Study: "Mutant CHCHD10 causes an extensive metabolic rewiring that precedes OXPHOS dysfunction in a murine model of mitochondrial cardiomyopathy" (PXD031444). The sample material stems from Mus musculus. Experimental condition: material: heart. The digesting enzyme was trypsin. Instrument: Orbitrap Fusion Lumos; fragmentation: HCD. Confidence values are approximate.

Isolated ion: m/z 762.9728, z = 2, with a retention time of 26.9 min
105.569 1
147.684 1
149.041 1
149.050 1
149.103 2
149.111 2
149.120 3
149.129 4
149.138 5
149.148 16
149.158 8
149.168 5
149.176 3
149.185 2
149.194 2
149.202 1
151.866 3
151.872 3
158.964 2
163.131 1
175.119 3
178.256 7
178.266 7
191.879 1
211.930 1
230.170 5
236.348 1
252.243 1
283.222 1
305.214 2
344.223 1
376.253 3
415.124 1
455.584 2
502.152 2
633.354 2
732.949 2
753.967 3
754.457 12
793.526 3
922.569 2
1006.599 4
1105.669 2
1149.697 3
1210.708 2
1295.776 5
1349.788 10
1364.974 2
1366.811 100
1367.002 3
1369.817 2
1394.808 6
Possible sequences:
  (tmtpro)-ANLEK(tmtpro)VSR	90%
PTMs: a TMTpro tag on the N-terminus and a TMTpro tag on K5
Molecular formula: C54[13C]14H119N15[15N]4O19
Mass error: +2.0 ppm
Observed mass: 1523.931 Da
Stretches of unproven order: N2-L3, K5-S7
Fragment annotation: 175.119: y1 | 305.214: tag ion | 376.253: b1 | 753.967: parent-H2O++ | 754.457: parent-NH3++ | 793.526: y4 | 922.569: y5 | 1149.697: y7